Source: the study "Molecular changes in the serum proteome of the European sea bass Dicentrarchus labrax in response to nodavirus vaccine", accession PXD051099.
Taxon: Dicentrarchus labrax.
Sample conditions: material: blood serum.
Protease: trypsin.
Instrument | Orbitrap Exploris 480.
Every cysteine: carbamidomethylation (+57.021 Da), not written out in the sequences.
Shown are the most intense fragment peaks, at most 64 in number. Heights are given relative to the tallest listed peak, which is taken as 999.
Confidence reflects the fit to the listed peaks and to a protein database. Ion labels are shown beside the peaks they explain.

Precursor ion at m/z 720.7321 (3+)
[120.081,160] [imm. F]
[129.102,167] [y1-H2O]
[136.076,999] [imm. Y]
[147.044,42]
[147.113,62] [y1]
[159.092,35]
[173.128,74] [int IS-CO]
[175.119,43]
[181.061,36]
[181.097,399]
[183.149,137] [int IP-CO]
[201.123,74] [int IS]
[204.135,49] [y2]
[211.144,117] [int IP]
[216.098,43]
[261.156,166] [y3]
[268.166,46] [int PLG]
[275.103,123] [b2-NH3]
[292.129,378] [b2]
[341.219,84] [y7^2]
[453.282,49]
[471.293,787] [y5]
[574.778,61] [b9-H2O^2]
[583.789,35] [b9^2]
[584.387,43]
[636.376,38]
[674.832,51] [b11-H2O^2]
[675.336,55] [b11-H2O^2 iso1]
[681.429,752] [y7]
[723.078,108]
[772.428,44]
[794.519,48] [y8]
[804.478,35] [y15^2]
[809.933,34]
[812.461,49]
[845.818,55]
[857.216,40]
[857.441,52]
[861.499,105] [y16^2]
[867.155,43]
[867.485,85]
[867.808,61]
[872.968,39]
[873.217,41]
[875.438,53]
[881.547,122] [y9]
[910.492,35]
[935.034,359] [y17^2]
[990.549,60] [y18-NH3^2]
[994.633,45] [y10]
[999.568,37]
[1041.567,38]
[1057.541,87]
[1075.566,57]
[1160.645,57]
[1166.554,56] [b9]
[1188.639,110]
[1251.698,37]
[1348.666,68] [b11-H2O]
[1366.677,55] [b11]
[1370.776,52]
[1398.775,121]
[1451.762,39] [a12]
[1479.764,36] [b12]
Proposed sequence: YQFNQDRLTISIPLPLGGK (prob. 99%)
Mods: none
Formula: C99H158N26O28
Cleavages seen: 11 of 18
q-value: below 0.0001
Source protein: Vitellogenin domain-containing protein (pum2, A0A8C4GTF6)
Protein's organism: Dicentrarchus labrax
Observed mass: 2159.174 Da